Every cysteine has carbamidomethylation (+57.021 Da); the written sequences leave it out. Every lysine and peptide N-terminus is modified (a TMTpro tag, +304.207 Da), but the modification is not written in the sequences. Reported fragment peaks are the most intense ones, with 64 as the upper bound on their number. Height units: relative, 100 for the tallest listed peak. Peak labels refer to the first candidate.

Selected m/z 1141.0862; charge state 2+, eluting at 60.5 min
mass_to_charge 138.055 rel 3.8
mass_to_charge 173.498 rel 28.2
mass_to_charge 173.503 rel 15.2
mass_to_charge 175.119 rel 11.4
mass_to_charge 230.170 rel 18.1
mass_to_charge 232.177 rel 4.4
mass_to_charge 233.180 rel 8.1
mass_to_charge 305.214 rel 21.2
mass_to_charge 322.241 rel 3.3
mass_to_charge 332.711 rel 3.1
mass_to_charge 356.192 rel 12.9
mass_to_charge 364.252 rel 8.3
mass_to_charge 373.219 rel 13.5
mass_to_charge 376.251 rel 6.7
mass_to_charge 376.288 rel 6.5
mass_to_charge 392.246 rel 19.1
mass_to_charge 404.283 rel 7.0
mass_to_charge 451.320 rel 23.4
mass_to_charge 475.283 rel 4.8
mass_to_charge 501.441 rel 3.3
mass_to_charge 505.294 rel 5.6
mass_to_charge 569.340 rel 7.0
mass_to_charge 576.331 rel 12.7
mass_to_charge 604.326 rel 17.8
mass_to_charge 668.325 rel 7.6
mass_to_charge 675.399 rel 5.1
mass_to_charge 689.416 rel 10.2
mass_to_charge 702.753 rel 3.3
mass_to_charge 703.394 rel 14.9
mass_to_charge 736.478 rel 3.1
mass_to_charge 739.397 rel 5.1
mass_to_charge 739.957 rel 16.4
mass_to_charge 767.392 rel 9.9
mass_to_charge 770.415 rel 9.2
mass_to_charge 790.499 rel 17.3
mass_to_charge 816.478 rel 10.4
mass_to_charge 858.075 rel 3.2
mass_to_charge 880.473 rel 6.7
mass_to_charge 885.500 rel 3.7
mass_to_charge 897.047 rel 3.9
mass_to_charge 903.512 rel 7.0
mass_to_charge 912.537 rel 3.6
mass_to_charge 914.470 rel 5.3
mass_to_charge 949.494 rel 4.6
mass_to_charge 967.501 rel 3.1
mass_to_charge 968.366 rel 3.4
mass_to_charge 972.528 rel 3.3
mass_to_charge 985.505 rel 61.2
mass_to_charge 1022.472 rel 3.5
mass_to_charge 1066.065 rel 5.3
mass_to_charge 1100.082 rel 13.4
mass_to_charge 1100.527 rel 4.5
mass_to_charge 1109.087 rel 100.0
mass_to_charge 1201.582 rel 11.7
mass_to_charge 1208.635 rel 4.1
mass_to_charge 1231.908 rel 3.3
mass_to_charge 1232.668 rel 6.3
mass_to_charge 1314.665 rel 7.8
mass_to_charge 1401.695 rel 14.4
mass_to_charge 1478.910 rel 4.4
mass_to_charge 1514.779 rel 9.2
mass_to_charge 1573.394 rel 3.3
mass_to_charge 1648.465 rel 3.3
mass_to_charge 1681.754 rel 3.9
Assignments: 175.119 y1 +R; 373.219 y3 +PT; 569.340 y5 +PV; 770.415 y8 +GGS; 914.470 y10 +GS; 985.505 y11 +A; 1100.527 y12 +D; 1201.582 y13 +T; 1314.665 y14 +I; 1401.695 y15 +S; 1514.779 y16 +L; 392.246 b1 +S; 668.325 b3 +M(+15.99)E; 767.392 b4 +V; 880.473 b5 +L; 967.501 b6 +S; 356.192 y3-NH3; 475.283 b2-CH4SO; 604.326 b3-CH4SO; 703.394 b4-CH4SO; 816.478 b5-CH4SO; 903.512 b6-CH4SO; 949.494 b6-H2O; 1232.668 b9-CH4SO; 364.252 a1; 739.397 a4; 1109.087 precursor-CH4SO²⁺; 305.214 whole tag
Likeliest peptide: SM(+15.99)EVLSITDAGSGGSPVPTR, probability 0.99
Modifications: oxidation on M2
Calculated mass: 2280.1592 Da
Error: -0.6 ppm
Share of listed intensity explained: 61%
Observed mass: 2280.158 Da
Order not shown by the fragments: M2-E3, G11-S12, G13-S15, P16-V17, P18-T19

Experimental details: Source organism: Rattus norvegicus. The sample: material: whole brain. Protein digestion was performed with trypsin. The instrument in this experiment was Orbitrap Fusion; ions were fragmented by HCD.